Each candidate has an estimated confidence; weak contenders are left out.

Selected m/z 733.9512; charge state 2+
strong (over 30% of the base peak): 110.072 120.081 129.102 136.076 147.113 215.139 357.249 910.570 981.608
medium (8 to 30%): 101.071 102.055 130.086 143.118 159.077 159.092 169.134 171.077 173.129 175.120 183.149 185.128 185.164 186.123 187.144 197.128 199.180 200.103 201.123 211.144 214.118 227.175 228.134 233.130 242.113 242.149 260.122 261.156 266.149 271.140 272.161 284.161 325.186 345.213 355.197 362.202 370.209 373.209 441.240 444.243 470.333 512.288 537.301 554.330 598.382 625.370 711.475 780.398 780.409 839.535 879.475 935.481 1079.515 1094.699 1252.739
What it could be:
#1 LTSALAAQLQIPIK	high
Modifications: none
Elemental formula: C67H119N17O19
Calculated monoisotopic mass: 1465.8868 Da
Precursor mass error: +0.7 ppm
Bond coverage: 9 of 13
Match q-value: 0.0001
Neutral mass: 1465.888 Da
Order not shown by the fragments: L1-T2, S3-A4, L9-Q10, P12-I13
Matched peaks: Q immonium (101.071), y1-H2O (129.102), y1-NH3 (130.086), y1 (147.113), internal SA (159.077), internal IP-CO (183.149), internal AL (185.128), a2 (187.144), b2-H2O (197.128), internal AQ (200.103), internal IP (211.144), b2 (215.139), internal TSA-H2O (242.113), internal QL (242.149), internal TSA (260.122), internal AAQ (271.140), internal SAL (272.161), b3-H2O (284.161), a4 (345.213), b4-H2O (355.197), y3 (357.249), internal QLQ (370.209), b4 (373.209), y4 (470.333), y6 (711.475), y7 (839.535), y8 (910.570), y9 (981.608), y10 (1094.699)

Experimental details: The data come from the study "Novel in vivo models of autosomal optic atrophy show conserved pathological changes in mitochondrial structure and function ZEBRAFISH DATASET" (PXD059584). Sample origin: Danio rerio. Experimental condition: material: larval heads. Digestion protease: trypsin. These spectra were measured on Q Exactive. Multiply charged fragments may be listed at their singly charged m/z, since the data were charge-deconvoluted.